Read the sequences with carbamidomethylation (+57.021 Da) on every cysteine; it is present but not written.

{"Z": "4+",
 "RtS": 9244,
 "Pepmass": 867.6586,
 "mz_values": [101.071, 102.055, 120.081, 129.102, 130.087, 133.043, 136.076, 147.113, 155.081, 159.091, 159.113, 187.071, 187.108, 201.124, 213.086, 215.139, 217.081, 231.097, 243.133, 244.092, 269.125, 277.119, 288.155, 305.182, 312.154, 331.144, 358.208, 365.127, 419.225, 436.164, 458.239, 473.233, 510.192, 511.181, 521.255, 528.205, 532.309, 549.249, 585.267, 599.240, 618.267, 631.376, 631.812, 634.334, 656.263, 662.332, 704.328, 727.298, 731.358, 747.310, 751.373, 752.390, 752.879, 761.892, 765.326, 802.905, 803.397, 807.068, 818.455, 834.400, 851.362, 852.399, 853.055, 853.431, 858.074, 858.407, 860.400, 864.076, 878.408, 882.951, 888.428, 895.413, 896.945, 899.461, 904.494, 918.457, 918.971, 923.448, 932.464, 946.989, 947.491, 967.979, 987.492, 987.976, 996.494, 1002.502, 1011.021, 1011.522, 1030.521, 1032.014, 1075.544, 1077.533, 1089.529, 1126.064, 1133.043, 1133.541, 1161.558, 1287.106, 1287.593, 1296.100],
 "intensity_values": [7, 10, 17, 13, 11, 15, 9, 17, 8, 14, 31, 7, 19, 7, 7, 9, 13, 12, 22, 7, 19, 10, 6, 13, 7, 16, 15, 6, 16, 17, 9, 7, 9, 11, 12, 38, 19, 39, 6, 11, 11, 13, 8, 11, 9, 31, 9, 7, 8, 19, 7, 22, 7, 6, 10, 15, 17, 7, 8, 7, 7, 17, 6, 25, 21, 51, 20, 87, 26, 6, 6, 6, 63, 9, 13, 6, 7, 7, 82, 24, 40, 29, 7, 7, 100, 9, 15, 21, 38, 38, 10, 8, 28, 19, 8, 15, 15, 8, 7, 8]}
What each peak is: 147.113 y1+; 305.182 y3+; 419.225 y4+; 532.309 y5+; 631.376 y6+; 904.494 y8+; 802.905 y15++; 853.431 y16++; 896.945 y17++; 932.464 y18++; 967.979 y19++; 996.494 y20++; 1032.014 y21++; 1089.529 y22++; 1133.043 y23++; 1161.558 y24++; 864.076 y27+++; 331.144 b3+; 549.249 b5+; 662.332 b6+; 878.408 b8+; 129.102 y1-H2O+; 130.087 y1-NH3+; 288.155 y3-NH3+; 888.428 y17-NH3++; 987.492 y20-H2O++; 987.976 y20-NH3++; 1287.106 y27-NH3++; 731.358 b7-H2O+; 860.400 b8-H2O+; 521.255 a5+; 634.334 a6+; 155.081 int(PG); 187.071 int(DA); 201.124 int(LS); 217.081 int(SE); 244.092 int(DAG); 269.125 int(PGN); 365.127 int(GCF); 436.164 int(GCFA); 528.205 int(PGNGSD); 102.055 E immonium; 120.081 F immonium; 133.043 C(cam) immonium; 159.091 W immonium; 1133.541 y23++ 13C
Best candidate: IGCFALSEPGNGSDAGAASTTARAEGDSWVLNGTK, secure, 99%
Formula: C145H227N43O54S; Mass error: -0.2 ppm; Bonds covered: 20 of 34

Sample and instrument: Source species: Homo sapiens. Sample conditions: material: colorectal tissue, microdissected cells (FFPE); clinical group: adenoma. Protein digestion was performed with trypsin. The experiment used HCD for fragmentation.